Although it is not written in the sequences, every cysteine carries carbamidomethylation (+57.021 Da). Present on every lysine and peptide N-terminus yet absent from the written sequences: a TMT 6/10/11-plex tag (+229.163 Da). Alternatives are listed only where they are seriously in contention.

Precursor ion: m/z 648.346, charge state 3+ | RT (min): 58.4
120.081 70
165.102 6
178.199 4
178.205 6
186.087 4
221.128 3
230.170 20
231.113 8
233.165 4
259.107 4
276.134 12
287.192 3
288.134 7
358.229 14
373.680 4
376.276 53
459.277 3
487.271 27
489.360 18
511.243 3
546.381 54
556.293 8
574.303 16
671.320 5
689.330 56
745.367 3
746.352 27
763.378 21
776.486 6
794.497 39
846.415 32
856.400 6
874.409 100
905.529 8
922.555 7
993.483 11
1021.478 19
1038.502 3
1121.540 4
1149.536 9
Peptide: GAESDGQFQFTGIK, probability 99%
Mods: only the fixed ones
Molecular formula: C81[13C]8H137N19[15N]2O27
Calculated monoisotopic mass: 1942.0202 Da
Intensity explained: 89%
Bonds covered: 12 of 13
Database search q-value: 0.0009
Protein match: ATP synthase F(0) complex subunit k, mitochondrial (Atp5mk, Q78IK2)
Location: 3-16
Residues the ladder does not order: F10-T11
Labelled peaks:
120.081 70 imm(F)
165.102 6 none
178.199 4 none
178.205 6 none
186.087 4 int. GQ
221.128 3 none
230.170 20 whole tag
231.113 8 none
233.165 4 none
259.107 4 none
276.134 12 int. QF
287.192 3 b1
288.134 7 none
358.229 14 b2
373.680 4 none
376.276 53 y1
459.277 3 a3
487.271 27 b3
489.360 18 y2
511.243 3 none
546.381 54 y3
556.293 8 b4-H2O
574.303 16 b4
671.320 5 b5-H2O
689.330 56 b5
745.367 3 none
746.352 27 b6
763.378 21 none
776.486 6 y5-H2O
794.497 39 y5
846.415 32 a7
856.400 6 b7-H2O
874.409 100 b7
905.529 8 y6-NH3
922.555 7 y6
993.483 11 a8
1021.478 19 b8
1038.502 3 none
1121.540 4 a9
1149.536 9 b9

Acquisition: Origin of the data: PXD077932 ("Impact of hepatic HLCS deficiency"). The material is from Mus musculus. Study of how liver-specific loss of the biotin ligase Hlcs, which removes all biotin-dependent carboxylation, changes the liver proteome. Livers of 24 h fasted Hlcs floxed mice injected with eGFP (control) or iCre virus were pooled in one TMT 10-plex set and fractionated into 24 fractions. The sample: run type: fraction series; material: liver; genotype: Hlcs floxed; time: 24 h fasted; tmt mix: eGFP-injected control and iCre-injected Hlcs liver knockout; fraction: 3. Digestion: trypsin. The fragmentation method was HCD, and the measurements were made on Orbitrap Fusion Lumos.